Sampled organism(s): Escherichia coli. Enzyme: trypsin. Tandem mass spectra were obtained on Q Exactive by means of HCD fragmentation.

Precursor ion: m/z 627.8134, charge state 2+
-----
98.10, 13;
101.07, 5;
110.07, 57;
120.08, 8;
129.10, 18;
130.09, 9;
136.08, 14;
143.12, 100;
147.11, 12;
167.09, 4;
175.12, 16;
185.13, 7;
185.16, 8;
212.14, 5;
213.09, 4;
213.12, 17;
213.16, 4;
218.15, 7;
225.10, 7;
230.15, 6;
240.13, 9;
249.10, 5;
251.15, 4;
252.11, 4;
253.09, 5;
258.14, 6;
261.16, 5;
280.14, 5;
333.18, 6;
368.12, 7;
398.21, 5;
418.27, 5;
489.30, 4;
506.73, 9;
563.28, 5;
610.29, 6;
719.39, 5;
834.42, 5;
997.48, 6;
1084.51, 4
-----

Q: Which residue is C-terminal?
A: It is lysine (K).

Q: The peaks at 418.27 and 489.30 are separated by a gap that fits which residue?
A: That is a gap of 71.03, so it matches alanine (A) (residue mass 71.04).

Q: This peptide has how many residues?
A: Peptide length = 11 residues.

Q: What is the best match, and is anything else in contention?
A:
#1 [Carbamidomethyl]-LSYDTEASIAK - 0.90

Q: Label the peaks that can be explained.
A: 129.10 = y1-18, 130.09 = y1-17, 136.08 = imm Y, 143.12 = a1, 147.11 = y1, 185.13 = int(IA), 218.15 = y2, 230.15 = a2, 240.13 = b2-18, 258.14 = b2, 418.27 = y4, 489.30 = y5, 719.39 = y7, 834.42 = y8, 997.48 = y9, 1084.51 = y10